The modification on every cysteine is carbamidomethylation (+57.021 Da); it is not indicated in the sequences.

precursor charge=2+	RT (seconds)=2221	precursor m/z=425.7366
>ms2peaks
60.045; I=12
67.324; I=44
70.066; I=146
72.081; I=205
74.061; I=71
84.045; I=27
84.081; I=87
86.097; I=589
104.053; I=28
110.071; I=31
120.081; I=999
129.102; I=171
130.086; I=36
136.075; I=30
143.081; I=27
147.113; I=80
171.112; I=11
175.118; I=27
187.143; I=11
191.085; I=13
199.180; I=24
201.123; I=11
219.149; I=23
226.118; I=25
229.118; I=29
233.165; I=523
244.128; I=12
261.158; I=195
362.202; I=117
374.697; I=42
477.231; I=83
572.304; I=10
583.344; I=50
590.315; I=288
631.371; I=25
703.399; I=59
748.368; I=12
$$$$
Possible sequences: {"FLLDTNK": 0.65, "FIIDNTK": 0.35}
More than one peptide fits the precursor and some of the fragments.
Ion assignments, taking the likeliest candidate:
147.11 → y1
362.20 → y3
477.23 → y4
703.40 → y6
261.16 → b2
590.32 → b5
129.10 → y1-H2O
130.09 → y1-NH3
244.13 → y2-NH3
572.30 → b5-H2O
233.17 → a2
201.12 → int. LD-CO
229.12 → int. LD
74.06 → Imm-T
84.08 → Imm-K-NH3
86.10 → Imm-L/I
120.08 → Imm-F

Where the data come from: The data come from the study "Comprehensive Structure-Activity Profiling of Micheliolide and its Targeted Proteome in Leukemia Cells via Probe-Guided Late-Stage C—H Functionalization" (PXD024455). Sample: Homo sapiens. Conditions of this sample: strain: M9-ENL1; material: cell lysate; extract: neutravidin pull-down with biotinylated micheliolide probe. Digestion enzyme: trypsin. MS2 spectra: HCD, acquired on Q Exactive Plus.